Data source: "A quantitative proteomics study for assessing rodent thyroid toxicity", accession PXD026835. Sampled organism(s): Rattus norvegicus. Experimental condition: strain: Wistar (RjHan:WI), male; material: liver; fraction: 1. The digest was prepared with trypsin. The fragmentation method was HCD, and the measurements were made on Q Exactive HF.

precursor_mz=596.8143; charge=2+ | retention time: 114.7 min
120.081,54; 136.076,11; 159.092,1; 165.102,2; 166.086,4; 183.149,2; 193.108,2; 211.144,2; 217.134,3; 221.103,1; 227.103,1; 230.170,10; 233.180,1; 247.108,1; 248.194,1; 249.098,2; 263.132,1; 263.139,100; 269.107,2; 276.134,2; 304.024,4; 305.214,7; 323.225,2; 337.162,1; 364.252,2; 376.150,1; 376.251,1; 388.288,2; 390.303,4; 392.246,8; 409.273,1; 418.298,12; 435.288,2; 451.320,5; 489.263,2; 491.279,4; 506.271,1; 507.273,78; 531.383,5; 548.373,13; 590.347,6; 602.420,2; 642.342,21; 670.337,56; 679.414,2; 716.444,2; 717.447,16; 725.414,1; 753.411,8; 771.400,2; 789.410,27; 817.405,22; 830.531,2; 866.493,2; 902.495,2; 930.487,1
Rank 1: [+304.2071]-SDYFLPF
Conf.: about even
Runners-up: [+304.2071]-SDYFIPF (about even)
I/L variants: identical fragment masses.
Observed mass: 1191.614 Da
Interpreted peaks for the leading candidate:
120.081,54 = imm F; 136.076,11 = imm Y; 159.092,1 = ?; 165.102,2 = ?; 166.086,4 = y1; 183.149,2 = LP-CO internal; 193.108,2 = ?; 211.144,2 = LP internal; 217.134,3 = ?; 221.103,1 = ?; 227.103,1 = ?; 230.170,10 = ?; 233.180,1 = ?; 247.108,1 = ?; 248.194,1 = ?; 249.098,2 = ?; 263.132,1 = ?; 263.139,100 = y2; 269.107,2 = ?; 276.134,2 = ?; 304.024,4 = ?; 305.214,7 = intact tag; 323.225,2 = ?; 337.162,1 = ?; 364.252,2 = a1; 376.150,1 = ?; 376.251,1 = ?; 388.288,2 = ?; 390.303,4 = ?; 392.246,8 = b1; 409.273,1 = ?; 418.298,12 = ?; 435.288,2 = ?; 451.320,5 = ?; 489.263,2 = b2-H2O; 491.279,4 = ?; 506.271,1 = ?; 507.273,78 = b2; 531.383,5 = ?; 548.373,13 = ?; 590.347,6 = ?; 602.420,2 = ?; 642.342,21 = a3; 670.337,56 = b3; 679.414,2 = ?; 716.444,2 = ?; 717.447,16 = ?; 725.414,1 = ?; 753.411,8 = ?; 771.400,2 = ?; 789.410,27 = a4; 817.405,22 = b4; 830.531,2 = ?; 866.493,2 = ?; 902.495,2 = a5; 930.487,1 = b5